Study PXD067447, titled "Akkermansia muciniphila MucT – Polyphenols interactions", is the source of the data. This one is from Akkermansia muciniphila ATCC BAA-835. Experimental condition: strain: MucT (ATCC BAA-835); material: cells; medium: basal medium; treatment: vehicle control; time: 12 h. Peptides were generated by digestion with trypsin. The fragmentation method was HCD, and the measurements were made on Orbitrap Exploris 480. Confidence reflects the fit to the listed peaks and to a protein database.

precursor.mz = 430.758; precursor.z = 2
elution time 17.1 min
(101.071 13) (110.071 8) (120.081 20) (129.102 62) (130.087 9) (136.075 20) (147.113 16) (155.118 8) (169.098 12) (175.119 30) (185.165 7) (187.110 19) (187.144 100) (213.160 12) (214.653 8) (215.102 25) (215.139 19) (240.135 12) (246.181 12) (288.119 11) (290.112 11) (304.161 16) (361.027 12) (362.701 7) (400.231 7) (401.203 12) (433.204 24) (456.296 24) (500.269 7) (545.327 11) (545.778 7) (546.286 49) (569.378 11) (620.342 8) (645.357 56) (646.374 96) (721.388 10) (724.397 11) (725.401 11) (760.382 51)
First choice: TLTGEIVK
How sure: secure
Chemical formula: C38H69N9O13
Theoretical neutral mass: 859.5015 Da
Intensity explained: 40%
Cleavages seen: 4 of 7
Species: Akkermansia muciniphila
Neutral mass: 859.501 Da
Order not shown by the fragments: T1-L2, G4-I6
Peak labels: 147.113 is y1; 246.181 is y2; 545.327 is y5; 646.374 is y6; 215.139 is b2; 129.102 is y1-H2O; 130.087 is y1-NH3; 187.144 is a2; 288.119 is internal TGE; 401.203 is internal LTGE